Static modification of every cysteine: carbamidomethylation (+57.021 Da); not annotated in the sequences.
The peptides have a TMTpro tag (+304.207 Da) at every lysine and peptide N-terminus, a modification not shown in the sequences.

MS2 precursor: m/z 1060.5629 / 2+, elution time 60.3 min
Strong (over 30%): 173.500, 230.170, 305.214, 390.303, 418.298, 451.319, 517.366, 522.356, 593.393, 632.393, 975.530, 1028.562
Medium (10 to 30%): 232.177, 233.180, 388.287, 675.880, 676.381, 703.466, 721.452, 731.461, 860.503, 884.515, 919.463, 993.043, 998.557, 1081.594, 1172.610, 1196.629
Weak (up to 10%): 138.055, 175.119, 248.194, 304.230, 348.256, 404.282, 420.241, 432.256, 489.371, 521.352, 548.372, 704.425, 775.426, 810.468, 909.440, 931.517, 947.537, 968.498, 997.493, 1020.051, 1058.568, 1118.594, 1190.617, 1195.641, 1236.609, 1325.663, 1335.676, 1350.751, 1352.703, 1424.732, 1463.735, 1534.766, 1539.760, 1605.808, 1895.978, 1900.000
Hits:
  LVDVEDM(ox)NYQAAK | 0.99
Mass error: -0.2 ppm
Share of listed intensity explained: 71%
Bond coverage: 12 of 12
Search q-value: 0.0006
Taxon: Rattus norvegicus
Order not shown by the fragments: none
Interpreted peaks:
ion	m/z
tag ion	305.214
a1	390.303
b1	418.298
y1	451.319
a2	489.371
b2	517.366
y2	522.356
y3	593.393
b3	632.393
a4	703.466
y4-NH3	704.425
y4	721.452
b4	731.461
b5	860.503
y5	884.515
a6	947.537
b6	975.530
y6	998.557
prec-CH4SO^2+	1028.562
b7-CH4SO	1058.568
y7-CH4SO	1081.594
b8-CH4SO	1172.610
y8-CH4SO	1196.629
b8	1236.609
y9-CH4SO	1325.663
b9-CH4SO	1335.676
y10-CH4SO	1424.732
b10-CH4SO	1463.735
b11-CH4SO	1534.766
y11-CH4SO	1539.760
b12-CH4SO	1605.808

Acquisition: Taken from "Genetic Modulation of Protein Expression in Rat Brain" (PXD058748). Material from Rattus norvegicus was analysed. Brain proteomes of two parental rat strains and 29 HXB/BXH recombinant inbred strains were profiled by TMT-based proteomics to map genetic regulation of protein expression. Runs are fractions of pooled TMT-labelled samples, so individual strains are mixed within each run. Whole brain lysed in urea, Lys-C and trypsin digestion, 11-plex or 16-plex TMT labelling, offline basic reversed-phase fractionation, acidic LC-MS/MS on Orbitrap Fusion. The sample: material: whole brain. Proteins were subjected to digestion with trypsin. The peptide ions were fragmented by HCD; the mass spectrometer was Orbitrap Fusion.